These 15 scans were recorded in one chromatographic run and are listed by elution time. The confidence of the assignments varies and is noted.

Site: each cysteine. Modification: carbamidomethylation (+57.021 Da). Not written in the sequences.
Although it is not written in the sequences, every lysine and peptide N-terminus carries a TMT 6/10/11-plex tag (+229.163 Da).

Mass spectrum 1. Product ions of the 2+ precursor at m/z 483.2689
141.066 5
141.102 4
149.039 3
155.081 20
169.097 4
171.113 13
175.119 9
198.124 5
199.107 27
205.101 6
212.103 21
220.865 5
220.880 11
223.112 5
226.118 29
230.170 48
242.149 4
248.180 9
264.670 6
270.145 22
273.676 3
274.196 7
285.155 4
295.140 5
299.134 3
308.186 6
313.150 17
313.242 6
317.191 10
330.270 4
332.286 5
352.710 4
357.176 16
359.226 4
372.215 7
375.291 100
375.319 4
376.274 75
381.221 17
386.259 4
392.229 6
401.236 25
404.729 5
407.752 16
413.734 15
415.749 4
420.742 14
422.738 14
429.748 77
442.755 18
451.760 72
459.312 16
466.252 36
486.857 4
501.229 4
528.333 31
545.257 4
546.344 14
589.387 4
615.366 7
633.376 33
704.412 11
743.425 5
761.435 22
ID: unidentified

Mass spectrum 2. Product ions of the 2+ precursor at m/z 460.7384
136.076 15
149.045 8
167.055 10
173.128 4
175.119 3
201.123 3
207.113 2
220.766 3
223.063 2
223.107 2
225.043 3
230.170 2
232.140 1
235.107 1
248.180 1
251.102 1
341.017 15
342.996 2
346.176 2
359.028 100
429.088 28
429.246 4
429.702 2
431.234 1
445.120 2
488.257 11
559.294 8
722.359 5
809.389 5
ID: none found

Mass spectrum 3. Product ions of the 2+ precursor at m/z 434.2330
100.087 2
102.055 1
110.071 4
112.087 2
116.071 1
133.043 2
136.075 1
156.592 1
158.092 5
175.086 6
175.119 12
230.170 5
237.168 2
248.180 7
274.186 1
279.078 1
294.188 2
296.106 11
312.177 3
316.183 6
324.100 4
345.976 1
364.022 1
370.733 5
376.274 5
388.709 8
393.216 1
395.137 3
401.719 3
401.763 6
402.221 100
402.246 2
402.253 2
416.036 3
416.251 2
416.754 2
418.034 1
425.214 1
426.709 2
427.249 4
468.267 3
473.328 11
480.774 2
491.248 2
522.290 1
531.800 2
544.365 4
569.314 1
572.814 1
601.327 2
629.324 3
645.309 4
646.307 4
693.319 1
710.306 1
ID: unassigned

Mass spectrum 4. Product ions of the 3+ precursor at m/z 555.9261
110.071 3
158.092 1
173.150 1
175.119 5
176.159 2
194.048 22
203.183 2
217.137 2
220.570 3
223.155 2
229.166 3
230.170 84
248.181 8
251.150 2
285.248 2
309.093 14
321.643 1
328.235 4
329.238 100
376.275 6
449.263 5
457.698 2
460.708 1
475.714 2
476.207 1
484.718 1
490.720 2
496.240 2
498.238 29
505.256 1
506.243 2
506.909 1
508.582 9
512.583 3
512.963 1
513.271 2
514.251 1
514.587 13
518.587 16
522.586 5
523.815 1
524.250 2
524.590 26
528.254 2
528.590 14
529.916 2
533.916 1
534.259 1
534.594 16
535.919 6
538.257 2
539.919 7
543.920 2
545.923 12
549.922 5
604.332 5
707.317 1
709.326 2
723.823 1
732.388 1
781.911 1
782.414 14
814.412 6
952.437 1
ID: no peptide assigned

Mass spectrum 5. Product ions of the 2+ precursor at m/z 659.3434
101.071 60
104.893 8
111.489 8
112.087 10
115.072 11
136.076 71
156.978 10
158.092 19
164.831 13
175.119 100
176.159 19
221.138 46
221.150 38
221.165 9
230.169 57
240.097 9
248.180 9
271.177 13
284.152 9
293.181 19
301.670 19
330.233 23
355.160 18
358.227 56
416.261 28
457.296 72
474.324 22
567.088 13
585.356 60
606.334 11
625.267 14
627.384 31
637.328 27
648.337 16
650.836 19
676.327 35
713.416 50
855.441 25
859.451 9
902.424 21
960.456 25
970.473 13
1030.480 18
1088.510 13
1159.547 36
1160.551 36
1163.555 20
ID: QGCTPEQLR 70%
Peak annotations: y1 175.12 | y3 416.26 | y8 960.46 | b1 358.23 | b4 676.33 | b6 902.42 | b7 1030.48 | y1-NH3 158.09 | y2-NH3 271.18 | a1 330.23 | a4 648.34 | internal PEQ 355.16 | Imm-Q 101.07 | Imm-R-NH3 112.09 | intact tag 230.17

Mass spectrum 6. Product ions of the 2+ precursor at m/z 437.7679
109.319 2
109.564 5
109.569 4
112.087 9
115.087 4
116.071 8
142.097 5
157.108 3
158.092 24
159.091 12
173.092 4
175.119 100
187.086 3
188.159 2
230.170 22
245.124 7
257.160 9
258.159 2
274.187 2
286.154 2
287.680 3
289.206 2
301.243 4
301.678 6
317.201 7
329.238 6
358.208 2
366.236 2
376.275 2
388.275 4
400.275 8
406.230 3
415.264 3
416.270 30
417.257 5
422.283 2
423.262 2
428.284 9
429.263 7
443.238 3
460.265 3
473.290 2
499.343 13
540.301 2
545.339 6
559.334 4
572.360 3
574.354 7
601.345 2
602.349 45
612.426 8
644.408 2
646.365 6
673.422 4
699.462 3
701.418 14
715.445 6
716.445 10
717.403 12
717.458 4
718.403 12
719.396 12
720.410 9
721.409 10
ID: unassigned

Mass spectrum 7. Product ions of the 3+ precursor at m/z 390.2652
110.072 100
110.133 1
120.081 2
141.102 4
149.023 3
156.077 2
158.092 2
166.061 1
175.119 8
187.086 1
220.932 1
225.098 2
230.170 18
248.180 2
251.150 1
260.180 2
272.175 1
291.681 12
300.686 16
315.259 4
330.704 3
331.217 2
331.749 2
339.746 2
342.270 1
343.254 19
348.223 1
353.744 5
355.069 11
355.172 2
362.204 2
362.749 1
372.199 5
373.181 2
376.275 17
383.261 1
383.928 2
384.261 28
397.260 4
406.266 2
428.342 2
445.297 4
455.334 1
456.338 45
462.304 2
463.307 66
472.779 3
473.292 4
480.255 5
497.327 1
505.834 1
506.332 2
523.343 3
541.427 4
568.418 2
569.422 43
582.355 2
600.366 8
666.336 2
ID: LLIATPRR 30%
Peak annotations: y1 175.12 | y2 331.22 | b1 343.25 | b2 456.34 | b3 569.42 | y1-NH3 158.09 | y6-H2O++ 348.22 | a1 315.26 | a2 428.34 | a3 541.43 | p-H2O+++ 384.26 | intact tag 230.17

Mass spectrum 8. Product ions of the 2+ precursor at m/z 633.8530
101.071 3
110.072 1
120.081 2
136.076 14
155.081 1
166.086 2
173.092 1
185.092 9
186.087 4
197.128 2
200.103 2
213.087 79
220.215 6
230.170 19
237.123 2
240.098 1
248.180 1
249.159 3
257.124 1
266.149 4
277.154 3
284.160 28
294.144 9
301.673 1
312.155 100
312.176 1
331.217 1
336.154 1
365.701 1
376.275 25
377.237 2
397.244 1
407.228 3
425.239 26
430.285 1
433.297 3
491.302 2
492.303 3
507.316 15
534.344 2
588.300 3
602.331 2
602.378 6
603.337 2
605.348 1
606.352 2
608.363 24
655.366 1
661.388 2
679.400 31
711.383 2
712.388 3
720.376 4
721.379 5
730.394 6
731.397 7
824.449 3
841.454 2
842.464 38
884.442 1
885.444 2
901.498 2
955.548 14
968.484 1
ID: unidentified

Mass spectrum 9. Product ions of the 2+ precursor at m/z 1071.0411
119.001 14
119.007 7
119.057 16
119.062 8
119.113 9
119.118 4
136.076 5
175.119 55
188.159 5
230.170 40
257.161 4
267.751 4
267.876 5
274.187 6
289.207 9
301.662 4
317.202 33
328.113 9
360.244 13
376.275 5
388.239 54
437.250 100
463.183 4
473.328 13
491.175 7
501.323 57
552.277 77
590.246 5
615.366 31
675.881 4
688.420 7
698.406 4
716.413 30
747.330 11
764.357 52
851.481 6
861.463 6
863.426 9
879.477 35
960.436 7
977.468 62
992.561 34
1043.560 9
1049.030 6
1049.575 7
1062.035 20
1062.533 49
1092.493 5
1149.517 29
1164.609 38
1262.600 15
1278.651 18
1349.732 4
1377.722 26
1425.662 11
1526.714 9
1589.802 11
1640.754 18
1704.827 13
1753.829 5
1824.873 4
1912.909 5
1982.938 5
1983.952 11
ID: no reliable match

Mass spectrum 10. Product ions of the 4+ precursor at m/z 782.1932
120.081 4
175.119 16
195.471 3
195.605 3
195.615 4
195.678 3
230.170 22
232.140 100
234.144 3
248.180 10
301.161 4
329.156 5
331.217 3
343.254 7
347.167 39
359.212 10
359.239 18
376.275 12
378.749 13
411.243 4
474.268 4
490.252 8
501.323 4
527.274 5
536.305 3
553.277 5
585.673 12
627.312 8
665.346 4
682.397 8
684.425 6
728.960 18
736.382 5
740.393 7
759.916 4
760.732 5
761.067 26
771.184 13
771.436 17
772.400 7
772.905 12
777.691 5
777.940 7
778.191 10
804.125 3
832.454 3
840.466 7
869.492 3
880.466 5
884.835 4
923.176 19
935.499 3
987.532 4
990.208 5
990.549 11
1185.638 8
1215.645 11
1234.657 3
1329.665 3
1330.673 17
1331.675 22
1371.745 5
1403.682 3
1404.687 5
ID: LTVGRPTTGTGITNRPVVTATSIEDLAR 85%
Mods: only the fixed ones
Molecular formula: C131[13C]4H234N39[15N]O44
Theoretical neutral mass: 3124.7407 Da
Explained intensity: 25%
From protein: Glycine betaine ABC transporter substrate-binding protein (E8L03_18635, A0ABX6NLA8)
Organism: Oceanidesulfovibrio marinus
Peak annotations: y1 175.12 | y3 359.24 | y4 474.27 | y13 1371.75 | y23++ 1185.64 | b1 343.25 | b5++ 378.75 | b15+++ 585.67 | b22+++ 804.13 | b24+++ 884.84 | b25+++ 923.18 | b15-NH3++ 869.49 | p-H2O++++ 777.69 | p-NH3++++ 777.94 | intact tag 230.17 | p-NH3++++ M+1 778.19

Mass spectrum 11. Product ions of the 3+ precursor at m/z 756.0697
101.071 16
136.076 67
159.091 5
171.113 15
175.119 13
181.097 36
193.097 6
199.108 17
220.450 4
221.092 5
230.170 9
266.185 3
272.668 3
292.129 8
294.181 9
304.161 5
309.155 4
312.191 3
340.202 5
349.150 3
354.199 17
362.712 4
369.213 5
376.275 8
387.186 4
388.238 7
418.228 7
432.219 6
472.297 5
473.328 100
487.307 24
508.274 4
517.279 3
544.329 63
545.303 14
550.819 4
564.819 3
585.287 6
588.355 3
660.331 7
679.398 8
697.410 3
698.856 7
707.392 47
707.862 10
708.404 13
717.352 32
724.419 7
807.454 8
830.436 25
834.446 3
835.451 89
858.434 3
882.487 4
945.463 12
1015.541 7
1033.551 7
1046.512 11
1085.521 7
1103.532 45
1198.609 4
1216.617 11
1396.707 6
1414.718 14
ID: unidentified

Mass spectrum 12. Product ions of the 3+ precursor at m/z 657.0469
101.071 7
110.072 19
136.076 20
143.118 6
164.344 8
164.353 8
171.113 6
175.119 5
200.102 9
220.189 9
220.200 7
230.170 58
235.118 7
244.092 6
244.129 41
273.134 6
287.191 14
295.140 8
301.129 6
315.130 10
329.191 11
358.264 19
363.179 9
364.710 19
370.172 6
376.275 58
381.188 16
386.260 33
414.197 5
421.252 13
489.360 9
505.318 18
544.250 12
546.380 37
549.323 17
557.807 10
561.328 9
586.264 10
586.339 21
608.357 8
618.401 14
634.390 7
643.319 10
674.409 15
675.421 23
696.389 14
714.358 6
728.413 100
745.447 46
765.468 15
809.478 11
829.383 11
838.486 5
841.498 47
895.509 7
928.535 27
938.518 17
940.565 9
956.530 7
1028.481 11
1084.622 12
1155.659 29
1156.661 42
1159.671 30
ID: none found
Some peaks fit a peptide that may have been co-isolated: GVYFLEK/2 at m/z 657.40, with y1 376.28 | b2 386.26 | y2 505.32 | b3 549.32 | y3 618.40 | b4 696.39 | y4 765.47 | b5 809.48 | y5 928.54 | b6 938.52

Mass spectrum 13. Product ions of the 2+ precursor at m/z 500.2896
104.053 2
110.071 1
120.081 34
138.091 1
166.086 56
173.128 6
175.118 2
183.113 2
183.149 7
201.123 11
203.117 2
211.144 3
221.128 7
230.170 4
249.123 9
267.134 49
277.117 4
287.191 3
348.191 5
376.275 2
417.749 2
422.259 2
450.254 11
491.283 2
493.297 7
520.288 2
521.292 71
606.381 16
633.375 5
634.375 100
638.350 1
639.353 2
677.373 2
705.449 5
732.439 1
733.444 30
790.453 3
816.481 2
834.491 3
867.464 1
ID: GYAIVTF 85%
Mods: only the fixed ones
Molecular formula: C46[13C]4H75N8[15N]O12
Theoretical neutral mass: 998.5640 Da
Explained intensity: 90%
Peak annotations: y1 166.09 | y2 267.13 | b1 287.19 | b2 450.25 | b3 521.29 | b4 634.38 | b5 733.44 | b6 834.49 | y2-H2O 249.12 | y3-H2O 348.19 | b6-H2O 816.48 | a2 422.26 | a3 493.30 | a4 606.38 | a5 705.45 | p-H2O++ 491.28 | internal VT-CO 173.13 | internal VT-H2O 183.11 | internal VT 201.12 | Imm-F 120.08 | intact tag 230.17

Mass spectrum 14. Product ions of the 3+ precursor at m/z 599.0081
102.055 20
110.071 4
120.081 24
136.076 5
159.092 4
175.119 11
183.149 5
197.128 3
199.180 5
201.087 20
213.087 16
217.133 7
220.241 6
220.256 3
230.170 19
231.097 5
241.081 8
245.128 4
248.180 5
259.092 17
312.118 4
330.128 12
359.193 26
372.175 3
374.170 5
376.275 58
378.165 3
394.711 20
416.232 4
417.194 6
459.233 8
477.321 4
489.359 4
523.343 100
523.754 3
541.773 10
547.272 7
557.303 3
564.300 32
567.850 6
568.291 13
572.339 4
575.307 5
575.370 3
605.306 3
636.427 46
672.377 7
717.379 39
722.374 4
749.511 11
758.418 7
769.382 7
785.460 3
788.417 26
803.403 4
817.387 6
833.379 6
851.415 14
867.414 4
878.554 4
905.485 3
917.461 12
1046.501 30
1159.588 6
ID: no reliable match

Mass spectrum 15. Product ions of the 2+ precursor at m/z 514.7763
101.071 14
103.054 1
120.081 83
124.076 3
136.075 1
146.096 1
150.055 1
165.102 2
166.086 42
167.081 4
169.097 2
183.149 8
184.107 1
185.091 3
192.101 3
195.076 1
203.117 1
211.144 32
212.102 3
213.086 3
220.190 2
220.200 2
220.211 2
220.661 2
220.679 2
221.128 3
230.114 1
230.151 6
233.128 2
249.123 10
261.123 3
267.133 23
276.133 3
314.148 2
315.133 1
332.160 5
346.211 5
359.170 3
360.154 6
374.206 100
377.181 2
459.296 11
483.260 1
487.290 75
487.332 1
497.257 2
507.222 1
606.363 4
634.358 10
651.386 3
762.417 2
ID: none found

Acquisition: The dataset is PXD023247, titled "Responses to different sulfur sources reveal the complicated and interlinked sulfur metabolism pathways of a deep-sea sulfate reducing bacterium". Organism of origin: Oceanidesulfovibrio marinus. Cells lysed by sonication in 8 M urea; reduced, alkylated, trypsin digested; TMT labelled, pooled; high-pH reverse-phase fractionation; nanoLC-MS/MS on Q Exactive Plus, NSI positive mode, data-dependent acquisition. Experimental condition: run type: fraction series; strain: CS1; material: cells. Protease: trypsin. Instrument: Q Exactive Plus; fragmentation: HCD.